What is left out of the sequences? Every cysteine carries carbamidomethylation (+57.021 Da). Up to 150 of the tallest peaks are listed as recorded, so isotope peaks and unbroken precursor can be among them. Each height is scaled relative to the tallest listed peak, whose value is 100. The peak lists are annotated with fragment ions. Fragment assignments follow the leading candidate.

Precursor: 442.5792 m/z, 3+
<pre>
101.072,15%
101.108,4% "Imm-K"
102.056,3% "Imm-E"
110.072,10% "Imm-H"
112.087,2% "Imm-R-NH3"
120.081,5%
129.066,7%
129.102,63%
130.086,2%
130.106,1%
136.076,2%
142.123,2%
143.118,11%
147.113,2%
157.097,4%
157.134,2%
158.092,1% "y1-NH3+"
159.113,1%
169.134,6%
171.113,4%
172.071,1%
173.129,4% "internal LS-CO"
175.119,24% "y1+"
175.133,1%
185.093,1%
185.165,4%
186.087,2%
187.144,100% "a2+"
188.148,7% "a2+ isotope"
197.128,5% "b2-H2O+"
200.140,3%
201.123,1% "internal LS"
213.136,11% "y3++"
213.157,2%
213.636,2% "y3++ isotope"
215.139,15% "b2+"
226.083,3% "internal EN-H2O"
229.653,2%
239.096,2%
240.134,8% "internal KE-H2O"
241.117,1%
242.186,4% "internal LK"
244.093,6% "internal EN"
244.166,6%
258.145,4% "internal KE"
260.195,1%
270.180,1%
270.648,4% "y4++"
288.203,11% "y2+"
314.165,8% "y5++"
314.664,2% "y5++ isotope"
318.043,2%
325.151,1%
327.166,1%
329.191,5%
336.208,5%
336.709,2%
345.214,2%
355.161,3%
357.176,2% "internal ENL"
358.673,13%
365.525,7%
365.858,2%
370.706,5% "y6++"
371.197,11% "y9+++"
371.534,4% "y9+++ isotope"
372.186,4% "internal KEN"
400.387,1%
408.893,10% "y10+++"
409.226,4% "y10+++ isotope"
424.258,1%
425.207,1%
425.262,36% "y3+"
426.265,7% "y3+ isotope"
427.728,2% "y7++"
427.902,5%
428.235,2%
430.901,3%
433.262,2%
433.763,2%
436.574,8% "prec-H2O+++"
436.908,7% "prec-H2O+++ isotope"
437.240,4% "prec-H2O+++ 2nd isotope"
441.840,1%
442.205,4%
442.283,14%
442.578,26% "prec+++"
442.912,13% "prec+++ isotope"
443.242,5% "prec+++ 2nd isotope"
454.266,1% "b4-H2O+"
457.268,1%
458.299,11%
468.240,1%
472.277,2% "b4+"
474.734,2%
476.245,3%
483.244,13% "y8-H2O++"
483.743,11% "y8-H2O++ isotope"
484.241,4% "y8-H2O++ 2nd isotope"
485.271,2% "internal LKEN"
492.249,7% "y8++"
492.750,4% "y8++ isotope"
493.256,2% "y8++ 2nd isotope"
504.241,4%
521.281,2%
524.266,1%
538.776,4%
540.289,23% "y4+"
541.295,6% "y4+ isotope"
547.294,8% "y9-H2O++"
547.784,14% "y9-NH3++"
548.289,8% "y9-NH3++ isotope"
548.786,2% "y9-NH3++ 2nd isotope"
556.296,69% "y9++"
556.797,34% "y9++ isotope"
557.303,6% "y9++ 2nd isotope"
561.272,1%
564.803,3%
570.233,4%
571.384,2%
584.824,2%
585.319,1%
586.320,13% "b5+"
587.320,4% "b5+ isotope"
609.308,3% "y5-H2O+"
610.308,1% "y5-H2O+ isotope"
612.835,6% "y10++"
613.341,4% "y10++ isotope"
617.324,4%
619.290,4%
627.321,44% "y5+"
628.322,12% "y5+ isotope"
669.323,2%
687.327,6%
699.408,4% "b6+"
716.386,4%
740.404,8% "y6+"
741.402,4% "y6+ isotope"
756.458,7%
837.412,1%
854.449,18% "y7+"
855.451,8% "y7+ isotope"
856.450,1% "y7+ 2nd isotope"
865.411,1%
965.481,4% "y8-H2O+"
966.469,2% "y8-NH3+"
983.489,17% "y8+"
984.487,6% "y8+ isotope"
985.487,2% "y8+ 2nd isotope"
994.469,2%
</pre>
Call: TLKENLSDHLR
Confidence in the match: 99%
PTMs: none | Molecular formula: C56H96N18O19 | Monoisotopic mass: 1324.7099 Da | Protein: NK-tumor recognition protein (NKTR, P30414) | Position in protein: 860-870 | Organism: Homo sapiens

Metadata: Species: Homo sapiens. Sample conditions: strain: HEK293T; material: cells. The peptides come from proteins digested with trypsin. How were the ions fragmented? By HCD.